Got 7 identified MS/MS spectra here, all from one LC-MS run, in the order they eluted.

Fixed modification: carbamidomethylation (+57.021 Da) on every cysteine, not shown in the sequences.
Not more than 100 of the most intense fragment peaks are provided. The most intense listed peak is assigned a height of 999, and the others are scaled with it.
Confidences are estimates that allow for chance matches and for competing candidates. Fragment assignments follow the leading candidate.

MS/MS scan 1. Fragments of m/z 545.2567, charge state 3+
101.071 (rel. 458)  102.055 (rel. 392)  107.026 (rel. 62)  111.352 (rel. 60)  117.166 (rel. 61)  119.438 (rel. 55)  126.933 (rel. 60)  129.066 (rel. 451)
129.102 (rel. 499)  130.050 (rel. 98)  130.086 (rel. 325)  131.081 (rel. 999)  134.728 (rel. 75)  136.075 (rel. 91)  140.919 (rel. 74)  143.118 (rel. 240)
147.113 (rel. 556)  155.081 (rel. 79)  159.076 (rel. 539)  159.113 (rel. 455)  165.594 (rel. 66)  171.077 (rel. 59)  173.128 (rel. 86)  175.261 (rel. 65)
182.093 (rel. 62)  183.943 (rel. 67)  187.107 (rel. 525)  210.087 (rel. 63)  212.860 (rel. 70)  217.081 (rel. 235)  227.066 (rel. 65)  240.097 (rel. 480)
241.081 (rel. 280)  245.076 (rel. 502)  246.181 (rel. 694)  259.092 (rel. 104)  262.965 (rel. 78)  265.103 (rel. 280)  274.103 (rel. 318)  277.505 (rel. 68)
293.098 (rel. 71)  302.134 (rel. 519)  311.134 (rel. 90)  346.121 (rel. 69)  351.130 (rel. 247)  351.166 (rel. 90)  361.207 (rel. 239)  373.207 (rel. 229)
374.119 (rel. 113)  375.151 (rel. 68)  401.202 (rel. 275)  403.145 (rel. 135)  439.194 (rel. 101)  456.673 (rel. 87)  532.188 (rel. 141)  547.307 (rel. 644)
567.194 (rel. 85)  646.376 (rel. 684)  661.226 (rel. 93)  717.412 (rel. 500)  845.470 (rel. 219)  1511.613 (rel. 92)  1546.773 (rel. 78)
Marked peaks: 147.113 [y1], 246.181 [y2], 361.207 [y3], 547.307 [y5], 646.376 [y6], 717.412 [y7], 845.470 [y8], 159.076 [b2], 274.103 [b3], 403.145 [b4], 532.188 [b5], 661.226 [b6], 129.102 [y1-H2O], 130.086 [y1-NH3], 131.081 [a2], 375.151 [a4], 159.113 [internal VS-CO], 187.107 [internal VS], 217.081 [internal DE-CO], 227.066 [internal DE-H2O], 241.081 [internal EE-H2O], 245.076 [internal DE], 259.092 [internal EE], 302.134 [internal SVD], 374.119 [internal DEE], 401.202 [internal VSVD], 101.071 [Q immonium], 102.055 [E immonium]
Peptide candidates:
1. SADEEEQQAVSVDVK (very strong, 99%)
Chemical formula: C66H108N18O30 | Monoisotopic mass: 1632.7479 Da | Observed mass: 1632.748 Da

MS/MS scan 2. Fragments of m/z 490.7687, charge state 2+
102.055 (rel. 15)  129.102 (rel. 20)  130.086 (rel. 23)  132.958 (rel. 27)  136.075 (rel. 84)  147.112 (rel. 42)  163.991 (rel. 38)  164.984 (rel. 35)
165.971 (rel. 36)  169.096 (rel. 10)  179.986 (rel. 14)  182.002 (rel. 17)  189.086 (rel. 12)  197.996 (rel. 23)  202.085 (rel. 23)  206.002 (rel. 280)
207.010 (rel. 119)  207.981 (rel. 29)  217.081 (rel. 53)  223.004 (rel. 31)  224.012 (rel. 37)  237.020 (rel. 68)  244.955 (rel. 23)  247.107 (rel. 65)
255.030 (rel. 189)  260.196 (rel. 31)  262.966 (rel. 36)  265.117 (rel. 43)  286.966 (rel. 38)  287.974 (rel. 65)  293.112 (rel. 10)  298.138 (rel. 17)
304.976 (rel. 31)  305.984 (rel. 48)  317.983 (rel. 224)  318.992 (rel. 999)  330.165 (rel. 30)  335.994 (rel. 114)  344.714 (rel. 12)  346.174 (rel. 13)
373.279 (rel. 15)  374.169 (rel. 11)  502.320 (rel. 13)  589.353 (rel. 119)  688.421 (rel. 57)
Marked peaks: 147.112 [y1], 260.196 [y2], 373.279 [y3], 502.320 [y4], 589.353 [y5], 688.421 [y6], 344.714 [y6++], 293.112 [b2], 129.102 [y1-H2O], 130.086 [y1-NH3], 374.169 [b3-H2O], 102.055 [a1], 265.117 [a2], 136.075 [Y immonium]
Peptide candidates:
1. EYVSELLK (strong, 90%)
Chemical formula: C45H73N9O15 | Monoisotopic mass: 979.5226 Da | Observed mass: 979.523 Da

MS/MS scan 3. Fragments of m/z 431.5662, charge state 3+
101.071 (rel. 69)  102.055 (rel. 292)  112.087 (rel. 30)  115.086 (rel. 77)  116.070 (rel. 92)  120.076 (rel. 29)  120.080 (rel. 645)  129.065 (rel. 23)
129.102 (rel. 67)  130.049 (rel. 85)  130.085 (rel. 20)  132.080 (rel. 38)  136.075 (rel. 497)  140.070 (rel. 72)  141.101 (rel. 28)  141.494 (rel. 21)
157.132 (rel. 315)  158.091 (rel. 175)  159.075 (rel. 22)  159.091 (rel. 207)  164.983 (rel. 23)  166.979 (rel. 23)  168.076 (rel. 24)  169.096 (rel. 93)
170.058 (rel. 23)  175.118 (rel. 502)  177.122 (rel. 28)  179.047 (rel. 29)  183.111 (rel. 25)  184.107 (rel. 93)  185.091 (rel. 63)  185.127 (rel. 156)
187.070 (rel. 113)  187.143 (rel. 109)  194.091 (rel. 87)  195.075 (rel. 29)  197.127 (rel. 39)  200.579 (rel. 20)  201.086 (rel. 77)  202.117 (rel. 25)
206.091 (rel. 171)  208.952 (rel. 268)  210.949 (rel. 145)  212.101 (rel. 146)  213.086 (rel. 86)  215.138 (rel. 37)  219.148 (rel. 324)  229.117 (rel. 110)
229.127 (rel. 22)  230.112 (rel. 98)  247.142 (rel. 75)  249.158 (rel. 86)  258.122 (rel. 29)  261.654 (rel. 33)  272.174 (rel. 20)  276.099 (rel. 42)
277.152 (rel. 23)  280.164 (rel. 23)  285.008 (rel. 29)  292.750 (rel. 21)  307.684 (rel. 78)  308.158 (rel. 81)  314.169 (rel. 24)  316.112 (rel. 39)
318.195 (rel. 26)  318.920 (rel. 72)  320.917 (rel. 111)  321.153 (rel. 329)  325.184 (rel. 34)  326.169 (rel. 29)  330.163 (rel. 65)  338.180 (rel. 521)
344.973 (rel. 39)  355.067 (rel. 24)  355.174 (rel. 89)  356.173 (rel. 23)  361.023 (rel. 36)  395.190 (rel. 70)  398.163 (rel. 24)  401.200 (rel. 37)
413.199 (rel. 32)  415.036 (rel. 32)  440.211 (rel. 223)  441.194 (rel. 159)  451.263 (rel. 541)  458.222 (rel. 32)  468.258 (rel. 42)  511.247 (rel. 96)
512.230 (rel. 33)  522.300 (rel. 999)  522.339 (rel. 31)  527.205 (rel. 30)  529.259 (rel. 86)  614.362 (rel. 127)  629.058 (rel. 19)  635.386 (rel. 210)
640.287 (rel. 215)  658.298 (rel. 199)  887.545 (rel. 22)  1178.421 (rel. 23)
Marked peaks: 175.118 [y1], 338.180 [y2], 451.263 [y3], 522.300 [y4], 261.654 [y4++], 635.386 [y5], 318.195 [y5++], 230.112 [b2], 458.222 [b4], 529.259 [b5], 658.298 [b6], 158.091 [y1-NH3], 321.153 [y2-NH3], 212.101 [b2-H2O], 213.086 [b2-NH3], 325.184 [b3-H2O], 326.169 [b3-NH3], 440.211 [b4-H2O], 441.194 [b4-NH3], 511.247 [b5-H2O], 512.230 [b5-NH3], 640.287 [b6-H2O], 101.071 [a1], 202.117 [a2], 157.132 [internal IA-CO], 159.075 [internal DA-CO], 185.127 [internal IA], 187.070 [internal DA], 187.143 [internal TL-CO], 197.127 [internal TL-H2O], 201.086 [internal AE], 215.138 [internal TL], 229.117 [internal LD], 249.158 [internal IY-CO], 277.152 [internal IY], 314.169 [internal AEI], 316.112 [internal DAE], 330.163 [internal TLD], 401.200 [internal TLDA], 102.055 [E immonium], 112.087 [R-NH3 immonium], 136.075 [Y immonium]
Peptide candidates:
1. QTLDAEIAIYR (very strong, 99%)
Chemical formula: C57H93N15O19 | Monoisotopic mass: 1291.6772 Da | Observed mass: 1291.677 Da

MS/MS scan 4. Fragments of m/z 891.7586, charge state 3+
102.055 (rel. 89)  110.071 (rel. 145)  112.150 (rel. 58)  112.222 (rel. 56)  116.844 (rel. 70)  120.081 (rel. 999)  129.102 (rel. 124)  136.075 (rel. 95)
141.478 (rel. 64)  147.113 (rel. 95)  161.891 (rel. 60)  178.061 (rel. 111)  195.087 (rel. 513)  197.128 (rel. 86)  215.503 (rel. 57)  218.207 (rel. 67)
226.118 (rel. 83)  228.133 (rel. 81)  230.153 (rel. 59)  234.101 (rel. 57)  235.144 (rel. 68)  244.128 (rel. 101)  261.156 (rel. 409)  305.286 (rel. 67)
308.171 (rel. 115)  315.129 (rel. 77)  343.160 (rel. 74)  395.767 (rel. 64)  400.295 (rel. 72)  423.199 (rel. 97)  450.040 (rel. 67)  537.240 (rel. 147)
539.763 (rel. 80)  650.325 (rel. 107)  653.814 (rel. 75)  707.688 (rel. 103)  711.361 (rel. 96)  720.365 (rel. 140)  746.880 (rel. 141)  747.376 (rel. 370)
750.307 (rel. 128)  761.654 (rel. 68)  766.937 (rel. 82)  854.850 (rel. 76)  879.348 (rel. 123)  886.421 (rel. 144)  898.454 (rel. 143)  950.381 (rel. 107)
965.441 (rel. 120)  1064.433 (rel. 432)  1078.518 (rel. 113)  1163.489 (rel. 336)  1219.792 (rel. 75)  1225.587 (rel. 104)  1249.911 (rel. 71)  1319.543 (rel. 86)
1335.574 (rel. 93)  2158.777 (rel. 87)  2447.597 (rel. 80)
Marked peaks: 147.113 [y1], 261.156 [y2], 750.307 [y6], 879.348 [y7], 950.381 [y8], 1064.433 [y9], 1163.489 [y10], 1335.574 [y12], 195.087 [b2], 308.171 [b3], 423.199 [b4], 537.240 [b5], 650.325 [b6], 965.441 [b9], 1078.518 [b10], 539.763 [b10++], 1225.587 [b11], 720.365 [b13++], 129.102 [y1-H2O], 244.128 [y2-NH3], 711.361 [b13-H2O++], 746.880 [b14-H2O++], 747.376 [b14-NH3++], 228.133 [internal NI], 315.129 [internal NAE], 343.160 [internal LDN], 102.055 [E immonium], 110.071 [H immonium], 120.081 [F immonium]
Peptide candidates:
1. GHLDNISNNLFLTAVNAENDEMNK (very strong, 99%)
Chemical formula: C112H177N33O41S | Monoisotopic mass: 2672.2500 Da | Observed mass: 2672.254 Da

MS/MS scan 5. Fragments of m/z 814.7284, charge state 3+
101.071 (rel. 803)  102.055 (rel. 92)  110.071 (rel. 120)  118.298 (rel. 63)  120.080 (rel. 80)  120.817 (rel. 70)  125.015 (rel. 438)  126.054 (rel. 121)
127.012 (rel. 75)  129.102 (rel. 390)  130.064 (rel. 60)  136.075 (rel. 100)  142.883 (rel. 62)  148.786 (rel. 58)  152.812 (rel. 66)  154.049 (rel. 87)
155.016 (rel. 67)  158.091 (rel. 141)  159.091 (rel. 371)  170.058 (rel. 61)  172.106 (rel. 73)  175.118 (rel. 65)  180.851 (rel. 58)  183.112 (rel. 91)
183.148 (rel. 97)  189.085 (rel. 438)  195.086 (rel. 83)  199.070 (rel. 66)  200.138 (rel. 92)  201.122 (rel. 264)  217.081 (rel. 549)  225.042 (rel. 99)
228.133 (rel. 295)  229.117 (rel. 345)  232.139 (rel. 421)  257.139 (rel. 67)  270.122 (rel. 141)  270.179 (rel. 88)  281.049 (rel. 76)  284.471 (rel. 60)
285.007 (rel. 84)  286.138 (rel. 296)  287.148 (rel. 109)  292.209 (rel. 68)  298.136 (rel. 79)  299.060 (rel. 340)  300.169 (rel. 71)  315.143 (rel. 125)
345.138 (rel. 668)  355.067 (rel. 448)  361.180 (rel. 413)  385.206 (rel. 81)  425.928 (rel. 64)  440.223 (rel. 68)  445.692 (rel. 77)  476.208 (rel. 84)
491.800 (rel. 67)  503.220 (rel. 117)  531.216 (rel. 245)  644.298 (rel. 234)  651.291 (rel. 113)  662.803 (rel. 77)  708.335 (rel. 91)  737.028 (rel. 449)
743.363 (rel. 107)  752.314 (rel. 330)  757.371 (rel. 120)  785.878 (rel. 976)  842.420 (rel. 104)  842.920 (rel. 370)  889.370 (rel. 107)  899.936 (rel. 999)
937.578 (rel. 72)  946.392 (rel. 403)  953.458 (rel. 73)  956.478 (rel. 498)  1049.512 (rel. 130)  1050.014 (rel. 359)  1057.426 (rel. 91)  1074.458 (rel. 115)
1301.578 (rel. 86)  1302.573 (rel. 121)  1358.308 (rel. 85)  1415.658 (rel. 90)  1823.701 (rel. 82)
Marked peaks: 175.118 [y1], 232.139 [y2], 361.180 [y3], 476.208 [y4], 752.314 [y6], 889.370 [y7], 946.392 [y8], 1074.458 [y9], 1301.578 [y11], 651.291 [y11++], 757.371 [y13++], 785.878 [y14++], 842.420 [y15++], 899.936 [y16++], 956.478 [y17++], 1049.512 [y18++], 217.081 [b2], 345.138 [b3], 531.216 [b4], 644.298 [b5], 158.091 [y1-NH3], 1057.426 [y9-NH3], 199.070 [b2-H2O], 189.085 [a2], 503.220 [a4], 195.086 [internal GH], 200.138 [internal LN-CO], 201.122 [internal ID-CO], 228.133 [internal LN], 229.117 [internal ID], 270.179 [internal IGV], 286.138 [internal DIG], 287.148 [internal QW-CO], 300.169 [internal WI], 315.143 [internal QW], 385.206 [internal DIGV], 101.071 [Q immonium], 102.055 [E immonium], 110.071 [H immonium], 120.080 [F immonium], 159.091 [W immonium], 1302.573 [y11 iso1]
Peptide candidates:
1. SEQWIDIGVLNLQGHFEDEGR (very strong, 99%)
Chemical formula: C107H160N30O36 | Monoisotopic mass: 2441.1612 Da | Observed mass: 2441.163 Da

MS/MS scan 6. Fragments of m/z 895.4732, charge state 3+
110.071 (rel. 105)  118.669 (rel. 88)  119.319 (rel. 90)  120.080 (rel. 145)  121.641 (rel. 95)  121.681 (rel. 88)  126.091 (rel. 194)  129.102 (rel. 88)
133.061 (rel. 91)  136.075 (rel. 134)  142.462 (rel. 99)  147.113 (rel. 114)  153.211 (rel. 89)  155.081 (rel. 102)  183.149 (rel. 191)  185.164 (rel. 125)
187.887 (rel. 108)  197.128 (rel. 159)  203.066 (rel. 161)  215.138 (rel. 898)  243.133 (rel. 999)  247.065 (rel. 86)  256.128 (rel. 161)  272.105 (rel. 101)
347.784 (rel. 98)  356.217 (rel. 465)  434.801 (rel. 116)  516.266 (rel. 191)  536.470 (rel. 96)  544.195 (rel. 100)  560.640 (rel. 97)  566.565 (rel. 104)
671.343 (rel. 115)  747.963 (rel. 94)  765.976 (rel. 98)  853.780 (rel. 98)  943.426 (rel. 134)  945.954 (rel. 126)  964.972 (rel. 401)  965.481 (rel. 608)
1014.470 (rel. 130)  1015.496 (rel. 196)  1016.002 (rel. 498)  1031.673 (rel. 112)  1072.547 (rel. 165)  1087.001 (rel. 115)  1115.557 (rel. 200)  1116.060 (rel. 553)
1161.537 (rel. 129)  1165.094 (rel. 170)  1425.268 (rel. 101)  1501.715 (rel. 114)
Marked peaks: 516.266 [y4], 943.426 [y9], 1014.470 [y10], 1161.537 [y11], 964.972 [y20++], 1015.496 [y21++], 1115.557 [y23++], 1165.094 [y24++], 243.133 [b2], 356.217 [b3], 215.138 [a2], 155.081 [internal PG], 203.066 [internal SD], 256.128 [internal TPG], 110.071 [H immonium], 120.080 [F immonium], 965.481 [y20++ iso1]
Peptide candidates:
1. ELIVSITPGTAAIGSLFAGPASDHFGR (strong, 90%)
Chemical formula: C121H190N32O37 | Monoisotopic mass: 2683.3970 Da | Observed mass: 2683.398 Da

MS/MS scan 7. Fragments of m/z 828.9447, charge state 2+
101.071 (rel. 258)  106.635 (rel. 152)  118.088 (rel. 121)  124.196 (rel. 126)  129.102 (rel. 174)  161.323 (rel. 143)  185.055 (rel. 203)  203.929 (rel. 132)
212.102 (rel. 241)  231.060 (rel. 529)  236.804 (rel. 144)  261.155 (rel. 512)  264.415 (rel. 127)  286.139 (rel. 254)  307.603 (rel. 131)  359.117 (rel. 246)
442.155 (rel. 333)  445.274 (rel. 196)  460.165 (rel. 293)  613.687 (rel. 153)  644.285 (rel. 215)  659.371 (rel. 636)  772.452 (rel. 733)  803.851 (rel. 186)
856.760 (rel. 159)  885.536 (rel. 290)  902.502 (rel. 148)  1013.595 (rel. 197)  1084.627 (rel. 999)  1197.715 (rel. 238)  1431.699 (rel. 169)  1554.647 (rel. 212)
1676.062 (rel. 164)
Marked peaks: 261.155 [y2], 445.274 [y4], 659.371 [y6], 772.452 [y7], 885.536 [y8], 1013.595 [y9], 1084.627 [y10], 1197.715 [y11], 231.060 [b2], 359.117 [b3], 460.165 [b4], 644.285 [b6], 129.102 [y1-H2O], 442.155 [b4-H2O], 286.139 [internal VDA], 101.071 [Q immonium]
Peptide candidates:
1. DDQTLAQLIVDALNK (very strong, 99%)
Chemical formula: C71H121N19O26 | Monoisotopic mass: 1655.8730 Da | Observed mass: 1655.875 Da

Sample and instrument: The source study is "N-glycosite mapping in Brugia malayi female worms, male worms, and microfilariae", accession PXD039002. Taxon: Brugia malayi. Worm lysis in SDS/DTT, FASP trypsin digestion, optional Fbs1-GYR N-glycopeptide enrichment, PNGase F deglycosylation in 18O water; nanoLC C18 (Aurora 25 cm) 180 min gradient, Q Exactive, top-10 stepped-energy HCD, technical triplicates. Recorded for this sample: material: whole worms; time: adult female; treatment: PNGase F deglycosylation in 18O water; extract: total tryptic peptides (no enrichment). Digest: trypsin. Measured on Q Exactive (HCD).